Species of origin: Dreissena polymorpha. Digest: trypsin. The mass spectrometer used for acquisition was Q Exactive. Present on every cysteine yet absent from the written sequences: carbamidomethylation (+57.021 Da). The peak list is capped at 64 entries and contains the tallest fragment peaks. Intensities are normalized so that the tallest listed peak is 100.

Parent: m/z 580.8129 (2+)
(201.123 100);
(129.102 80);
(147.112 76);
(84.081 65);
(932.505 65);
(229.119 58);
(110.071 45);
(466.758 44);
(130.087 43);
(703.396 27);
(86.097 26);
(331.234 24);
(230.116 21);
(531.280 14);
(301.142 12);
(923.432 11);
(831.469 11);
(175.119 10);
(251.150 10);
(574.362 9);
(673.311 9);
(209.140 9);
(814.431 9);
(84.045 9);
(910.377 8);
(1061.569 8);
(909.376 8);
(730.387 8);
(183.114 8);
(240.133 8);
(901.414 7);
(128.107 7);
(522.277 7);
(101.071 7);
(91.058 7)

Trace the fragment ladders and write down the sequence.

The neutral mass of the precursor (m/z 580.8129, 2+) is 1159.611 Da.

We read the y series from the C-terminus, starting from water plus a proton (19.018):
y1 147.112: +128.094 = K
y3 331.234: +184.122 = a gap, perhaps A + L/I
y5 574.362: +243.128 = a gap, perhaps D + K, or R + S
y6 703.396: +129.034 = E
y7 831.469: +128.073 = Q
y8 932.505: +101.036 = T
From: last y ion; to: whole peptide (MH+); difference: 228.11 = a gap, perhaps D + L/I, or E + V

For the b series, read from the N-terminus and start from a proton (1.007):
b2 229.119: +228.112 = a gap, perhaps D + L/I, or E + V, or M + P
b 901.414: +672.295 = unidentified residues
Mass difference, last b ion to MH+ minus H2O: 241.19 = a gap, perhaps K + L/I

Given the precursor mass, the b ion at 901.414 and the y ion at 331.234 break bonds that are 71.02 apart: A
Given the precursor mass, the b ion at 901.414 and the y ion at 147.112 break bonds that are 113.10 apart: L/I

Combined: (228.112 Da)TQE(243.128 Da)ALK. These steps give only the mass of each gap. L is written for L/I.

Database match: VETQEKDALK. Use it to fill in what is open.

- VE: calculated 228.111, observed 228.112
- KD: calculated 243.122, observed 243.128
Total: 1159.608 Da calculated, 1159.611 Da from the precursor.

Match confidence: 99%
Annotated peaks: 84.05 is immonium E-H2O, 84.08 is immonium K-NH3, 86.10 is immonium L/I, 101.07 is immonium Q, 129.10 is y1-H2O, 130.09 is y1-NH3, 147.11 is y1, 201.12 is a2, 229.12 is b2, 230.12 is internal TQ, 331.23 is y3, 466.76 is y8²⁺, 522.28 is y9-H2O²⁺, 531.28 is y9²⁺, 574.36 is y5, 703.40 is y6, 814.43 is y7-NH3, 831.47 is y7, 901.41 is b8, 932.51 is y8